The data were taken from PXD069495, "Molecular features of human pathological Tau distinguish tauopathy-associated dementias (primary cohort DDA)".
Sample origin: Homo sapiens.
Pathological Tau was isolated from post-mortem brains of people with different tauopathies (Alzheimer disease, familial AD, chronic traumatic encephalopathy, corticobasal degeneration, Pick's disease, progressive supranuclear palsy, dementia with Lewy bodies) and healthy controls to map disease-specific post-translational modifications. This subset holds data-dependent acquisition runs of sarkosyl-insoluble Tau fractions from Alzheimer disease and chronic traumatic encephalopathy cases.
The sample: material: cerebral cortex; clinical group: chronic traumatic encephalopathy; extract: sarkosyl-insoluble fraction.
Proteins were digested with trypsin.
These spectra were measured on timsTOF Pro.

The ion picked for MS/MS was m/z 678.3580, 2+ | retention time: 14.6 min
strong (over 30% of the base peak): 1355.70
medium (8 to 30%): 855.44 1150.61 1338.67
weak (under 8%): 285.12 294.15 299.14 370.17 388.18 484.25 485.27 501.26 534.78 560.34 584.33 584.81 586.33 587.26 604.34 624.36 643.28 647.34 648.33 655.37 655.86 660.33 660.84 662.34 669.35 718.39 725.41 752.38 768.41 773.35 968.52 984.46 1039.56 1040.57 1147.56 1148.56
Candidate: STQALHNTNLTR
How sure: 90%
PTMs: none
Chemical formula: C55H94N20O20
Precursor mass error: +4.5 ppm
Share of listed intensity explained: 75%
Cleavages seen: 5 of 11
Precursor neutral mass: 1354.701 Da
Residues the ladder does not order: S1-Q3, T8-R12
Annotated peaks:
- 299.14: b3-H2O
- 370.17: b4-H2O
- 388.18: b4
- 484.25: b5-NH3
- 501.26: b5
- 586.33: y5-H2O
- 604.34: y5
- 669.35: prec-H2O^2+
- 718.39: y6
- 752.38: b7
- 855.44: y7
- 968.52: y8
- 1039.56: y9
- 1150.61: y10-NH3
- 1355.70: prec